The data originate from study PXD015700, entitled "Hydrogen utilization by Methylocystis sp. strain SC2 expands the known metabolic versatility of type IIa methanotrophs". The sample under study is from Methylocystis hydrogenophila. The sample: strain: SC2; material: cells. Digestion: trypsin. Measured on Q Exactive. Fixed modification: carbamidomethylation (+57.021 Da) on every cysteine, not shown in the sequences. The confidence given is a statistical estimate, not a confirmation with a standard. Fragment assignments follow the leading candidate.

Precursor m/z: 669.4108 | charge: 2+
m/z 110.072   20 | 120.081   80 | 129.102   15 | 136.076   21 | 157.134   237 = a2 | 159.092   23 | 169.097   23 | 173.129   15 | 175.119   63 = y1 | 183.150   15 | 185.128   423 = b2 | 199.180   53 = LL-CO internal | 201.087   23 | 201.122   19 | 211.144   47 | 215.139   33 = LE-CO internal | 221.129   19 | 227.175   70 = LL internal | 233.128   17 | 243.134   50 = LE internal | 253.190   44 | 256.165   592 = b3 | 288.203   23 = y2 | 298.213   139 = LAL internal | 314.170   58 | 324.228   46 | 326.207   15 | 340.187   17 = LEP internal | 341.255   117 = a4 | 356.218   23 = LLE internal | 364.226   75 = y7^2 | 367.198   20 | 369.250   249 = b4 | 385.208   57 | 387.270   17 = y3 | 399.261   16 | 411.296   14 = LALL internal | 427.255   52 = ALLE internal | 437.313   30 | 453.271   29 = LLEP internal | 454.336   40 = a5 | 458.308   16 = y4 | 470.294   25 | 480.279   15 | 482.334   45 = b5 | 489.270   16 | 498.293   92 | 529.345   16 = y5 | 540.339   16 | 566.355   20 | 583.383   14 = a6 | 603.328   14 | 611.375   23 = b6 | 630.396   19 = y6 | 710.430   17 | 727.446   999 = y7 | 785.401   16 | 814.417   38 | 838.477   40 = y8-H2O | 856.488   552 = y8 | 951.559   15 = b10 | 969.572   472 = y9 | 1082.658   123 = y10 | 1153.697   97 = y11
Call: ALALLEPTAAVLR
Confidence: 99%
Chemical formula: C61H108N16O17; Calculated mass: 1336.8078 Da; Mass error: -0.6 ppm; Cleavages seen: 11 of 12; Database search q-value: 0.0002; Order not fixed by the main ion series: A1-L2